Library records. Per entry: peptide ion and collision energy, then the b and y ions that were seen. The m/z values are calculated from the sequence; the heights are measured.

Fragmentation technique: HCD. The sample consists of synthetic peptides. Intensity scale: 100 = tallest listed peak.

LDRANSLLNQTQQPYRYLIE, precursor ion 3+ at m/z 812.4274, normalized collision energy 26
148.060 19 y1
261.145 34 y2
374.229 1 y3
385.219 1 b3
385.711 2 b7++
442.253 3 b8++
456.257 1 b4
477.258 7 y7++
499.275 5 b9++
537.292 1 y4
541.287 1 y8++
563.304 13 b10++
570.299 3 b5
605.317 8 y9++
613.828 12 b11++
655.841 1 y10++
657.331 4 b6
677.857 7 b12++
693.393 8 y5
719.870 1 y11++
741.887 19 b13++
770.416 14 b7
790.413 1 b14++
856.456 2 y6
871.945 2 b15++
883.500 19 b8
949.995 19 b16++
953.509 40 y7
997.543 9 b9
1031.527 44 b17++
1081.568 10 y8
1088.069 100 b18++
1125.601 7 b10
1144.611 20 b19++
1209.626 7 y9
1226.649 4 b11
1310.674 4 y10
1354.707 4 b12
1438.733 1 y11
1482.766 3 b13
1552.775 1 y12

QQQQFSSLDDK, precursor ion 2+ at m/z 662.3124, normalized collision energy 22
147.113 8 y1
257.124 37 b2
262.140 31 y2
377.167 34 y3
385.183 22 b3
470.225 2 y8++
490.251 16 y4
513.242 5 b4
534.254 22 y9++
577.283 39 y5
598.283 9 y10++
660.310 4 b5
664.315 100 y6
747.342 1 b6
811.383 78 y7
939.442 39 y8
947.458 1 b8
1062.485 4 b9
1067.500 35 y9
1177.512 3 b10
1195.559 2 y10

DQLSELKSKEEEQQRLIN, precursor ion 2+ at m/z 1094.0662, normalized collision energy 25
244.093 5 b2
357.177 3 b3
444.209 4 b4
515.330 4 y4
573.251 6 b5
643.389 3 y5
686.336 8 b6
751.402 4 y12++
771.447 5 y6
807.944 11 y13++
872.465 4 y14++
900.490 3 y7
901.463 6 b8
914.955 7 b15++
915.981 5 y15++
971.497 11 b16++
972.523 6 y16++
1028.039 100 b17++
1029.532 12 y8
1029.557 12 b9
1036.553 32 y17++
1158.575 7 y9
1158.600 7 b10
1286.670 3 y10
1373.702 9 y11

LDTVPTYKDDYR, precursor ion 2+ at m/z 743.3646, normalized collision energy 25
175.119 3 y1
229.118 5 b2
330.166 31 b3
338.182 51 y2
429.234 7 b4
430.201 1 y6++
453.209 4 y3
529.251 55 y8++
568.236 2 y4
578.785 7 y9++
627.335 1 b6
629.309 16 y10++
686.823 10 y11++
696.331 3 y5
859.394 3 y6
960.442 4 y7
1033.520 2 b9
1057.495 100 y8
1148.547 29 b10
1156.563 2 y9
1257.611 1 y10

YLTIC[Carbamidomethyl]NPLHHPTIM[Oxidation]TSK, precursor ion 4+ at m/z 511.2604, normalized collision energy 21
147.113 1 y1
277.155 14 b2
378.202 1 b3
397.210 5 y7++
417.210 1 b10+++
426.561 2 y11+++
464.575 1 y12+++
465.739 1 y8++
483.243 1 b12+++
517.918 4 y13+++
534.269 3 y9++
555.613 5 y14+++
589.296 100 y15+++
590.811 1 y10++
595.312 1 y5
625.311 1 b10++
626.990 14 y16+++
639.337 5 y11++
651.317 1 b5
696.359 2 y12++
696.360 2 y6
765.360 1 b6
776.374 8 y13++
793.412 1 y7
832.916 1 y14++
930.471 1 y8

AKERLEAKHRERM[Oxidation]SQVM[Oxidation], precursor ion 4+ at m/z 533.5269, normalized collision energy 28
166.053 37 y1
200.139 9 b2
265.122 5 y2
299.687 3 b5++
364.208 7 b6++
463.775 5 b8++
468.899 19 y11+++
502.287 6 b12+++
580.309 4 b14+++
601.642 9 y14+++
603.279 9 y9++
622.995 26 b15+++
644.656 100 y15+++
656.018 74 b16+++
667.327 4 y10++
687.354 21 y16+++
702.845 7 y11++
727.410 13 b6
798.447 2 b7

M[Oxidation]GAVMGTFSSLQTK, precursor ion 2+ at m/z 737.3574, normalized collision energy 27
147.113 3 y1
205.064 52 b2
248.160 8 y2
276.101 81 b3
375.170 45 b4
376.219 8 y3
489.303 4 y4
506.210 19 b5
550.276 2 y10++
563.232 2 b6
576.335 7 y5
599.810 1 y11++
663.367 15 y6
664.279 2 b7
810.436 18 y7
898.380 1 b9
911.483 14 y8
968.505 95 y9
1099.545 100 y10
1198.614 53 y11
1226.554 1 b12
1269.651 7 y12
1326.672 6 y13

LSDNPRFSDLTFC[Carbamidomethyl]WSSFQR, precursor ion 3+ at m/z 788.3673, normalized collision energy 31
175.119 32 y1
201.123 13 b2
303.178 13 y2
405.698 3 y6++
430.193 3 b4
450.246 10 y3
485.714 15 y7++
516.741 9 b9++
537.278 29 y4
573.283 3 b10++
623.807 10 b11++
624.310 98 y5
810.389 100 y6
918.928 7 y14++
967.454 9 y15++
970.420 77 y7
1024.476 8 y16++
1032.474 44 b9
1081.989 20 y17++
1117.488 39 y8
1125.505 14 y18++
1145.559 20 b10
1218.536 9 y9
1246.606 21 b11
1393.675 11 b12
1553.705 3 b13

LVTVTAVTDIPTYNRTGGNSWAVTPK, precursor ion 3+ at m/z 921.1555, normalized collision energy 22
213.160 36 b2
244.166 9 y2
314.207 33 b3
345.213 6 y3
413.276 13 b4
444.282 3 y4
514.324 14 b5
515.319 4 y5
585.361 22 b6
684.429 14 b7
694.357 3 y13++
775.889 2 y14++
785.477 5 b8
826.413 2 y15++
874.939 71 y16++
900.504 8 b9
902.473 2 y8
931.481 30 y17++
988.995 40 y18++
1013.588 5 b10
1031.034 3 b20++
1039.519 100 y19++
1089.053 79 y20++
1124.572 56 y21++
1175.095 81 y22++
1224.630 13 y23++
1275.153 37 y24++

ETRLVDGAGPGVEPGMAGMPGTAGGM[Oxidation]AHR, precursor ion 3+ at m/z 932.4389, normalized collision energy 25
175.119 6 y1
312.178 3 y2
358.169 3 y7++
485.730 58 y10++
527.270 7 b11++
551.250 4 y11++
576.804 6 b12++
615.279 5 y13++
641.325 8 b13++
644.293 12 y6
714.378 18 b6
715.330 7 y7
718.362 4 b15++
757.837 37 y16++
771.400 3 b7
783.883 4 b16++
816.378 3 y8
819.401 7 b17++
822.358 3 y17++
842.437 16 b8
847.912 13 b18++
873.400 7 y9
899.458 20 b9
913.432 8 b19++
948.929 4 y20++
970.452 100 y10
1041.469 4 y23++
1053.532 11 b11
1101.493 4 y11
1152.601 21 b12
1158.514 13 y12
1229.551 10 y13
1281.643 59 b13
1360.592 3 y14
1435.718 3 b15
1514.666 19 y16
1643.709 3 y17
1694.817 3 b18
1825.857 12 b19

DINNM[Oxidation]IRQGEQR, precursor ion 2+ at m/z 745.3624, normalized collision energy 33
175.119 37 y1
229.118 12 b2
303.178 100 y2
343.161 9 b3
432.220 2 y3
443.746 10 y7++
457.204 2 b4
489.242 14 y4
574.285 2 y9++
604.240 5 b5
617.300 23 y5
687.849 57 y11++
873.425 5 b7
1187.547 20 b10
1315.606 5 b11

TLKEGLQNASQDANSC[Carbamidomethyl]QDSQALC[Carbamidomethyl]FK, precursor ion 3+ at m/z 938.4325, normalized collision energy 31
147.113 16 y1
215.139 11 b2
294.181 42 y2
343.234 4 b3
442.745 4 b8++
454.212 100 y3
472.277 15 b4
478.264 5 b9++
521.780 2 b10++
529.298 7 b5
548.758 2 y9++
567.296 46 y4
628.774 10 y10++
638.333 48 y5
642.382 13 b6
643.323 7 b12++
672.290 3 y11++
735.863 3 b14++
766.392 16 y6
770.441 18 b7
779.379 7 b15++
853.424 44 y7
884.484 11 b8
955.521 18 b9
968.451 60 y8
1042.553 9 b10
1096.509 36 y9
1170.611 7 b11
1256.540 30 y10
1285.638 11 b12
1300.079 4 y23++
1343.572 34 y11
1356.675 9 b13
1457.615 18 y12
1470.718 12 b14
1528.652 7 y13
1643.679 9 y14

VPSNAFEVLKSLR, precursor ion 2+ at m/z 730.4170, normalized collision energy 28
175.119 3 y1
197.128 7 b2
284.160 2 b3
288.203 1 y2
375.235 8 y3
398.203 4 b4
469.241 8 b5
496.300 1 y8++
503.330 5 y4
531.819 1 y9++
588.840 6 y10++
616.309 2 b6
616.414 7 y5
632.356 11 y11++
680.883 100 y12++
715.482 8 y6
745.352 5 b7
844.525 11 y7
957.504 2 b9
991.594 16 y8
1062.631 6 y9
1085.599 1 b10
1172.631 1 b11
1176.674 4 y10
1263.706 14 y11
1285.715 1 b12
1360.758 2 y12

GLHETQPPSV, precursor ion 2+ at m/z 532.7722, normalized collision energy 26
118.086 3 y1
205.118 2 y2
302.171 21 y3
308.172 5 b3
333.664 2 b6++
382.190 21 b7++
399.224 100 y4
430.717 13 b8++
437.214 7 b4
474.233 13 b9++
527.282 1 y5
538.262 7 b5
666.321 72 b6
763.373 15 b7
894.432 1 y8
947.458 5 b9